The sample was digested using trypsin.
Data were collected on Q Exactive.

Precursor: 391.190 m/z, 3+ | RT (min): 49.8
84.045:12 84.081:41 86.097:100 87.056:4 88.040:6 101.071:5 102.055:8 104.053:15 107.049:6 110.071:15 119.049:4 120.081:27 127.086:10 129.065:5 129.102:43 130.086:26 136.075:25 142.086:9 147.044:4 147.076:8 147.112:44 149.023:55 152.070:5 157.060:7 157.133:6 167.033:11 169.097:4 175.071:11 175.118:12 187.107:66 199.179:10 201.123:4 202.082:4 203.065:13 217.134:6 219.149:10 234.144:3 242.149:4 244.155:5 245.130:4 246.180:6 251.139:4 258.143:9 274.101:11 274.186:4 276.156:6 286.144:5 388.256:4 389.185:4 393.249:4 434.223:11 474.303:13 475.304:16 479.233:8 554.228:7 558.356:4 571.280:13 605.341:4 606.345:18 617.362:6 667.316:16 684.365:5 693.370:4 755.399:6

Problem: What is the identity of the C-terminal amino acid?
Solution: Lysine (K)

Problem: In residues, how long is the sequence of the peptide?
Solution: 11 amino acid residues.

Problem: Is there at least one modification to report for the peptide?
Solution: No reportable modification.

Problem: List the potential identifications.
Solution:
  DVSDAIHSAEK [almost certain, 99%]

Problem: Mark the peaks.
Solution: 84.045 -> Imm-E-18 | 84.081 -> Imm-K-17 | 86.097 -> Imm-L/I | 88.040 -> a(1) | 102.055 -> Imm-E | 110.071 -> Imm-H | 129.102 -> y(1)-18 | 130.086 -> y(1)-17 | 147.112 -> y(1) | 187.107 -> a(2) | 258.143 -> y(2)-18 | 274.101 -> internal SDA | 276.156 -> y(2) | 286.144 -> y(5)(2+) | 434.223 -> y(4) | 479.233 -> y(9)(2+) | 571.280 -> y(5) | 684.365 -> y(6) | 755.399 -> y(7)

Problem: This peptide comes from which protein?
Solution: RHO GTPase-activating protein RGD1 (RGD1, P38339), residues 154 to 164.